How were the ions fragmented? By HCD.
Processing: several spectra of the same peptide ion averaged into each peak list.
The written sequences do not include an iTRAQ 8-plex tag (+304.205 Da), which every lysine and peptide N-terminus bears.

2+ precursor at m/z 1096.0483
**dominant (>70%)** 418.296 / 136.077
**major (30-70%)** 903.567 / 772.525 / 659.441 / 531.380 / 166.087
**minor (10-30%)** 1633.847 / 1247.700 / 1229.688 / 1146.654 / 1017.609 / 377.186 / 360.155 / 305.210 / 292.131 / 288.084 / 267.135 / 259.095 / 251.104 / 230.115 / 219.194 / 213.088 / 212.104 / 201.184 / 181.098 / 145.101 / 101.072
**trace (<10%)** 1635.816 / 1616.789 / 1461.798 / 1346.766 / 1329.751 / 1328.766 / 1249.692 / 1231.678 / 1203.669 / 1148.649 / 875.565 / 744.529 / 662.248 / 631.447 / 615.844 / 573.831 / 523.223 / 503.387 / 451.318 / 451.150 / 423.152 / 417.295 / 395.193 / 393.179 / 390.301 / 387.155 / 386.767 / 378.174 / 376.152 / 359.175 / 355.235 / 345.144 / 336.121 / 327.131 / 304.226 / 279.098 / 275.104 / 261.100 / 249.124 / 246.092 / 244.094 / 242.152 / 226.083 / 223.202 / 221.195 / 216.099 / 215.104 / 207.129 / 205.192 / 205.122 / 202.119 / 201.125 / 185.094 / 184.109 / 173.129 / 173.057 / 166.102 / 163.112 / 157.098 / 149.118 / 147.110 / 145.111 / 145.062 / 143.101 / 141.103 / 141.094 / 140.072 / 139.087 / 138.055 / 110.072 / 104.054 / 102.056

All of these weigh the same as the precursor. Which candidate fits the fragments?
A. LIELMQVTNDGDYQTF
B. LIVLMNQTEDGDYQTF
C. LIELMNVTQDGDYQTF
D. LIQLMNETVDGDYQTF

D, peptide LIQLMNETVDGDYQTF. Matched b and y ions by option: 8 for A, 8 for B, 8 for C and 14 for D.

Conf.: 0.99
Peak identities: 166.09 = y1 | 267.14 = y2 | 395.19 = y3 | 418.30 = b1 | 531.38 = b2 | 659.44 = b3 | 772.53 = b4 | 903.57 = b5 | 1017.61 = b6 | 1146.65 = b7 | 1247.70 = b8 | 1346.77 = b9 | 1461.80 = b10 | 1633.85 = b12 | 249.12 = y2-H2O | 377.19 = y3-H2O | 1229.69 = b8-H2O | 1328.77 = b9-H2O | 1329.75 = b9-NH3 | 390.30 = a1 | 503.39 = a2 | 631.45 = a3 | 744.53 = a4 | 875.57 = a5 | 145.06 = DG-CO internal | 173.06 = DG internal | 173.13 = TV-CO internal | 201.13 = TV internal | 202.12 = QT-CO internal | 212.10 = QT-H2O internal | 215.10 = VD internal | 216.10 = NE-CO internal | 226.08 = NE-H2O internal | 230.12 = QT internal | 242.15 = IQ internal | 244.09 = NE internal | 246.09 = MN internal | 251.10 = DY-CO internal | 279.10 = DY internal | 288.08 = DGD internal | 292.13 = YQ internal | 327.13 = NET-H2O internal | 336.12 = GDY internal | 345.14 = NET internal | 355.24 = IQL internal | 359.18 = LMN internal | 387.16 = VDGD internal | 393.18 = YQT internal | 451.15 = DGDY internal | 101.07 = Imm-Q | 102.06 = Imm-E | 104.05 = Imm-M | 136.08 = Imm-Y | 305.21 = intact tag